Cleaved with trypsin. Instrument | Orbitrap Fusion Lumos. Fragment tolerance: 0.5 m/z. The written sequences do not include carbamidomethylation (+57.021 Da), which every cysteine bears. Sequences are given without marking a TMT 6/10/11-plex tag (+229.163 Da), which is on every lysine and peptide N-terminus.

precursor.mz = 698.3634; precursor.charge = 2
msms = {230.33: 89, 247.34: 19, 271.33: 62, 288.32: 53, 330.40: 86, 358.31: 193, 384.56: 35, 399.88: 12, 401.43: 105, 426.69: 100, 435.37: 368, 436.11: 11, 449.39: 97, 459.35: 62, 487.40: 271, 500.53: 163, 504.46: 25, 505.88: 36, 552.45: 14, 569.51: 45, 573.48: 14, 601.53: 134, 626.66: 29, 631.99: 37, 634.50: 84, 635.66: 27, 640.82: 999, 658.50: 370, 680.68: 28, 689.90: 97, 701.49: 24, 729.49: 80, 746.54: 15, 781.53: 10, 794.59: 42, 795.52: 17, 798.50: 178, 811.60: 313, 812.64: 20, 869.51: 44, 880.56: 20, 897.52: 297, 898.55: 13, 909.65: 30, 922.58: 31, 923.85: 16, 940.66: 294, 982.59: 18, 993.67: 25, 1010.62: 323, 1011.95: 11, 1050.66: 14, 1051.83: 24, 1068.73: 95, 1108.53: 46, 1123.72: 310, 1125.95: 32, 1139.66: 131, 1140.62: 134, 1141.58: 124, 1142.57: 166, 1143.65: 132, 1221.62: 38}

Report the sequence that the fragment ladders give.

Since the precursor at m/z 698.3634 has charge 2+, its neutral mass is 1394.712 Da.

For the y series, read from the C-terminus and start from water plus a proton (19.018):
y2 288.32: +269.30 = a gap that could be L/I + R
y3 401.43: +113.11 = L/I
y4 500.53: +99.10 = V
y ion 909.65: +409.12 = an unresolved gap
From the last y ion to the intact peptide (MH+): 486.07 = a gap that could be A + W, or C(+57.02) + P, or E + Q, or R + T, after taking off the terminal +229.16

b series (read from the N-terminus; start 1.007, a proton):
b1 358.31: +357.30 = Q with the terminal +229.16
b2 487.40: +129.09 = E
b3 601.53: +114.13 = N
b4 658.50: +56.97 = G
b5 729.49: +70.99 = A
b ion 1108.53: +379.04 = an unresolved gap
b ion 1221.62: +113.09 = L/I
Subtract the last b ion from the whole peptide (MH+, less water): 156.09 = R

The complement of y 500.53 lies 166.71 from b 729.49: an unresolved gap

That gives QENGA<166.71>VLLR; these steps do not settle the rest. Leu and Ile weigh the same, so both are written L.

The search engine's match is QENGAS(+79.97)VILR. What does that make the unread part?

166.71 Da is S(+79.97), whose residues add up to 166.998.
Its calculated mass is 1394.712 Da, and the precursor gives 1394.712.

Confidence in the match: 0.99
Peak annotations: 288.32 = y_2+, 401.43 = y_3+, 500.53 = y_4+, 909.65 = y_8+, 358.31 = b_1+, 487.40 = b_2+, 601.53 = b_3+, 658.50 = b_4+, 729.49 = b_5+, 1108.53 = b_8+, 1221.62 = b_9+, 271.33 = y_2-NH3+, 569.51 = y_5-H3PO4+, 811.60 = y_8-H3PO4+, 940.66 = y_9-H3PO4+, 798.50 = b_6-H3PO4+, 897.52 = b_7-H3PO4+, 1010.62 = b_8-H3PO4+, 1123.72 = b_9-H3PO4+, 330.40 = a_1+, 459.35 = a_2+, 573.48 = a_3+, 701.49 = a_5+, 812.64 = y_8-H3PO4+ iso1, 898.55 = b_7-H3PO4+ iso1